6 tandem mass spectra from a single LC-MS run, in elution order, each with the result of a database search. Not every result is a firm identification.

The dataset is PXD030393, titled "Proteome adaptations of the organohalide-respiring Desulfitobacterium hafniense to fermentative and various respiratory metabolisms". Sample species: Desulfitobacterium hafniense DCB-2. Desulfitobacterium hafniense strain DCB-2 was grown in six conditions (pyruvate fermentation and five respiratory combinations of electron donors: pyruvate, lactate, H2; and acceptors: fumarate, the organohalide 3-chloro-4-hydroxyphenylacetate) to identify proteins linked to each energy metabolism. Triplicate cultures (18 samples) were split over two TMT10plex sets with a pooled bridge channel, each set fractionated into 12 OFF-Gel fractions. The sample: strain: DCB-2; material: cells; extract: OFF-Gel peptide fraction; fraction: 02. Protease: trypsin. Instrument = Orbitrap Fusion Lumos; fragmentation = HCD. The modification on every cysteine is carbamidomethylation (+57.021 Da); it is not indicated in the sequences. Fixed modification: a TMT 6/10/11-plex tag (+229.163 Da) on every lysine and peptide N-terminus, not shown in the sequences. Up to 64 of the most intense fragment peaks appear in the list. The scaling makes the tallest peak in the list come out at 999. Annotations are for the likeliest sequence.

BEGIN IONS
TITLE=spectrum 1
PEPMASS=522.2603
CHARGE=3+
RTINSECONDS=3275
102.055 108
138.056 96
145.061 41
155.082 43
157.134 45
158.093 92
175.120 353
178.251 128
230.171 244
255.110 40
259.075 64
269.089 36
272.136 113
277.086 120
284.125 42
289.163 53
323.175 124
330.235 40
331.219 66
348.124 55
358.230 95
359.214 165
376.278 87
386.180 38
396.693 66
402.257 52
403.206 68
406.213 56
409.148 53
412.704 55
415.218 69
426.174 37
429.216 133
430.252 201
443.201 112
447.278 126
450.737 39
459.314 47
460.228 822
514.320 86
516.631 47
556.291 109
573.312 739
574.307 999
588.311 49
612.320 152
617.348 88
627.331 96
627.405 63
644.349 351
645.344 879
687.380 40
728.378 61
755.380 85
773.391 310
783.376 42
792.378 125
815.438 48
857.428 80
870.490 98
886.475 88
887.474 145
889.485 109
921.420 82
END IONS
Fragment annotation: 175.120 [y_1]; 289.163 [y_2]; 403.206 [y_3]; 460.228 [y_4]; 573.312 [y_5]; 644.349 [y_6]; 773.391 [y_7]; 359.214 [b_1]; 430.252 [b_2]; 792.378 [b_5]; 921.420 [b_6]; 158.093 [y_1-NH3]; 272.136 [y_2-NH3]; 386.180 [y_3-NH3]; 443.201 [y_4-NH3]; 556.291 [y_5-NH3]; 755.380 [y_7-H2O]; 612.320 [b_4-NH3]; 331.219 [a_1]; 402.257 [a_2]; 102.055 [E immonium]; 230.171 [intact tag]
What it could be: {"EAQAM[+31.9898]EALGNNR": 0.90}
Mass error: +4.9 ppm
Bonds covered: 9 of 11
From protein: Phage shock protein A, PspA (Dhaf_3317, B8G2I5)
Protein's organism: Desulfitobacterium hafniense

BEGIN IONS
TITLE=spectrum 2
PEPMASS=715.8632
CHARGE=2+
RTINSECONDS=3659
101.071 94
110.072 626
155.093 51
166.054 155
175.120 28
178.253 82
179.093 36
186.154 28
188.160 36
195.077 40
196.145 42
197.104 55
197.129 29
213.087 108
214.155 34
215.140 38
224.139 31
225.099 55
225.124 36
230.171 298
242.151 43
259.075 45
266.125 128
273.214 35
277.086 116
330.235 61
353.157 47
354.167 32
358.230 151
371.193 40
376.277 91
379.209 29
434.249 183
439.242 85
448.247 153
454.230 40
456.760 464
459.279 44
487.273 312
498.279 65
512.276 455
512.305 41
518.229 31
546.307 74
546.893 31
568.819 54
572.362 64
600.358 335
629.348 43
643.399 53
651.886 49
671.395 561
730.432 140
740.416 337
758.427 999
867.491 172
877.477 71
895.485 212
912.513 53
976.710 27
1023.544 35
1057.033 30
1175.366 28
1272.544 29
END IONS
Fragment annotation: 166.054 [y_1]; 358.230 [b_1]; 487.273 [b_2]; 600.358 [b_3]; 671.395 [b_4]; 758.427 [b_5]; 895.485 [b_6]; 448.247 [b_6²⁺]; 1023.544 [b_7]; 512.276 [b_7²⁺]; 568.819 [b_8²⁺]; 277.086 [y_2-H2O]; 518.229 [y_4-H2O]; 740.416 [b_5-H2O]; 877.477 [b_6-H2O]; 439.242 [b_6-H2O²⁺]; 330.235 [a_1]; 459.279 [a_2]; 572.362 [a_3]; 643.399 [a_4]; 730.432 [a_5]; 867.491 [a_6]; 197.104 [int(SH-CO)]; 214.155 [int(QL-CO)]; 225.099 [int(SH)]; 242.151 [int(QL)]; 266.125 [int(HQ)]; 353.157 [int(SHQ)]; 371.193 [int(QLE)]; 379.209 [int(HQL)]; 101.071 [Q immonium]; 110.072 [H immonium]; 230.171 [intact tag]
What it could be: {"QELASHQLEM[+15.9949]": 0.99}
Mass error: +3.1 ppm
Bonds covered: 9 of 9
From protein: Hydroxypyruvate isomerase (Dhaf_1174, B8G117)
Protein's organism: Desulfitobacterium hafniense

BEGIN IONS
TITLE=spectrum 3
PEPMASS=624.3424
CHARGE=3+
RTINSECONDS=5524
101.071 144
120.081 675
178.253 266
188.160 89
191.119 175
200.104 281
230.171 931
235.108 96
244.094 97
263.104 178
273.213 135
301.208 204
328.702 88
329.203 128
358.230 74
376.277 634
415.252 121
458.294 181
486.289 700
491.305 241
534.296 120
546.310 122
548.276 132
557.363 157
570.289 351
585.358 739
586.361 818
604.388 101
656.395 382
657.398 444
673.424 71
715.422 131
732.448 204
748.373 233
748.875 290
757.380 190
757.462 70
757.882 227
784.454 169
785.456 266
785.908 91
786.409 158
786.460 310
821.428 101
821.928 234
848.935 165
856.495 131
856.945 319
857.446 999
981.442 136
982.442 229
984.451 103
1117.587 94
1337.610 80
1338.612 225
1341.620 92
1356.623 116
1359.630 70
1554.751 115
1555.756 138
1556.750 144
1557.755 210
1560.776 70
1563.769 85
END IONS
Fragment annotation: 376.277 [y_1]; 491.305 [y_2]; 604.388 [y_3]; 732.448 [y_4]; 785.908 [y_13²⁺]; 301.208 [b_1]; 358.230 [b_2]; 415.252 [b_3]; 486.289 [b_4]; 585.358 [b_5]; 656.395 [b_6]; 784.454 [b_7]; 715.422 [y_4-NH3]; 273.213 [a_1]; 458.294 [a_4]; 557.363 [a_5]; 101.071 [Q immonium]; 120.081 [F immonium]; 230.171 [intact tag]; 786.409 [y_13²⁺ isotope]
What it could be: {"AGGAVAQAFDQIDK and a sodium ion in place of a proton (+21.982 Da), position not fixed by the fragments": 0.90}
From protein: Elongation factor Tu (tuf, B8G1W4)
Protein's organism: Desulfitobacterium hafniense

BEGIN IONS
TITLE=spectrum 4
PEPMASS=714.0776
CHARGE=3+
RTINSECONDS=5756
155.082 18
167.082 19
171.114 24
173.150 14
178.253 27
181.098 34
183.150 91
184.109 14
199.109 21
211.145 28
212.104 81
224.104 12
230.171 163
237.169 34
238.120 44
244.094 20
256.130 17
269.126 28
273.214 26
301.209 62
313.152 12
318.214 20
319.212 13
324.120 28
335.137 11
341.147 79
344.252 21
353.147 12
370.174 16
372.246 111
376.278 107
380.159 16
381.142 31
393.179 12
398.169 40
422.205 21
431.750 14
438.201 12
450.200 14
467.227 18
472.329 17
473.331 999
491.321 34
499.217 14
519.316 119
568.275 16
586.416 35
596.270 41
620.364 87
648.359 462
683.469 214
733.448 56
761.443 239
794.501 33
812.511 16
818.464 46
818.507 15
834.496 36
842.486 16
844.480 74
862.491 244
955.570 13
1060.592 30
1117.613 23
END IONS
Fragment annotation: 376.278 [y_1]; 473.331 [y_2]; 237.169 [y_2²⁺]; 586.416 [y_3]; 683.469 [y_4]; 812.511 [y_5]; 301.209 [b_1]; 372.246 [b_2]; 519.316 [b_3]; 648.359 [b_4]; 761.443 [b_5]; 862.491 [b_6]; 1060.592 [b_8]; 1117.613 [b_9]; 844.480 [b_6-H2O]; 273.214 [a_1]; 344.252 [a_2]; 491.321 [a_3]; 620.364 [a_4]; 733.448 [a_5]; 834.496 [a_6]; 155.082 [int(GP)]; 171.114 [int(TP-CO)]; 181.098 [int(TP-H2O)]; 183.150 [int(PI-CO)]; 184.109 [int(PN-CO)]; 199.109 [int(TP)]; 211.145 [int(PI)]; 212.104 [int(PN)]; 238.120 [int(PTG-H2O)]; 244.094 [int(NQ[+0.9840])]; 256.130 [int(PTG)]; 269.126 [int(GPN)]; 341.147 [int(PNQ[+0.9840])]; 370.174 [int(TGPN)]; 398.169 [int(GPNQ[+0.9840])]; 438.201 [int(PNQ[+0.9840]P)]; 467.227 [int(PTGPN)]; 596.270 [int(PTGPNQ[+0.9840])]; 230.171 [intact tag]
What it could be: {"AAFEITPTGPNQ[+0.9840]PIPK": 0.90, "AAFEITPTGPN[+0.9840]QPIPK": 0.10}
The site of the modification is ambiguous.
Mass error: +6.0 ppm
Bonds covered: 13 of 15
From protein: CO-methylating acetyl-CoA synthase (Dhaf_2797, B8FXA2)
Protein's organism: Desulfitobacterium hafniense

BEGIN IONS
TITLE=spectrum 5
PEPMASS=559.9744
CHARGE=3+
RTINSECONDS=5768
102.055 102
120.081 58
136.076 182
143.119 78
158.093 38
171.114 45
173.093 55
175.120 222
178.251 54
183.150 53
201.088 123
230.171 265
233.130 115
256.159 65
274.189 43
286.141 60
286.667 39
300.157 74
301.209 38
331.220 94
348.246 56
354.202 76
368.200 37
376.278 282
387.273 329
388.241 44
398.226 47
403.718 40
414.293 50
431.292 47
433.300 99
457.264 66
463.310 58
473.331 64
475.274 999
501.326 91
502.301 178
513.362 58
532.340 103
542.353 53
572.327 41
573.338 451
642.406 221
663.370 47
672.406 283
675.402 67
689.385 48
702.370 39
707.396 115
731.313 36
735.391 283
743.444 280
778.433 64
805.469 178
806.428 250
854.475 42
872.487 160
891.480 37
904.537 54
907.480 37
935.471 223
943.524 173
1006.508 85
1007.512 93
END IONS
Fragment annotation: none
What it could be: unknown

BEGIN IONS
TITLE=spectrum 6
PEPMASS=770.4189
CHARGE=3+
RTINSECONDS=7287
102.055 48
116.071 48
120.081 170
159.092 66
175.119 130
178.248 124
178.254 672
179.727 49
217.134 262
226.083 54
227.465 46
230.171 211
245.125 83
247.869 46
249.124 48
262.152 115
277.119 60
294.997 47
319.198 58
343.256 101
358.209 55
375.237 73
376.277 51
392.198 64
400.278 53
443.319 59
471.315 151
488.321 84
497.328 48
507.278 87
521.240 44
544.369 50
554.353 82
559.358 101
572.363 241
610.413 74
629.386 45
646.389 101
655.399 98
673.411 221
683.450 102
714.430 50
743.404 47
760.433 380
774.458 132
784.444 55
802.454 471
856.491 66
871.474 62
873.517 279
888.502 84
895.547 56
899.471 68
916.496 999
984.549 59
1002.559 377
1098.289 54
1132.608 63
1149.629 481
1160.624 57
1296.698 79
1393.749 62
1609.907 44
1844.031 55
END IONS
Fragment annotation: 175.119 [y_1]; 262.152 [y_2]; 375.237 [y_3]; 488.321 [y_4]; 559.358 [y_5]; 646.389 [y_6]; 760.433 [y_7]; 873.517 [y_8]; 1002.559 [y_9]; 1149.629 [y_10]; 1296.698 [y_11]; 1393.749 [y_12]; 343.256 [b_1]; 400.278 [b_2]; 471.315 [b_3]; 572.363 [b_4]; 673.411 [b_5]; 802.454 [b_6]; 916.496 [b_7]; 1160.624 [b_9]; 245.125 [y_2-NH3]; 358.209 [y_3-NH3]; 743.404 [y_7-NH3]; 856.491 [y_8-NH3]; 984.549 [y_9-H2O]; 1132.608 [y_10-NH3]; 554.353 [b_4-H2O]; 655.399 [b_5-H2O]; 784.444 [b_6-H2O]; 899.471 [b_7-NH3]; 443.319 [a_3]; 544.369 [a_4]; 774.458 [a_6]; 888.502 [a_7]; 249.124 [int(FE-CO)]; 277.119 [int(FE)]; 392.198 [int(PFF)]; 521.240 [int(PFFE)]; 102.055 [E immonium]; 120.081 [F immonium]; 230.171 [intact tag]
What it could be: {"IGATTENPFFELNSALLSR": 0.99}
Mass error: +3.6 ppm
Bonds covered: 18 of 18
From protein: Replication-associated recombination protein A (Dhaf_3583, B8FQR3)
Protein's organism: Desulfitobacterium hafniense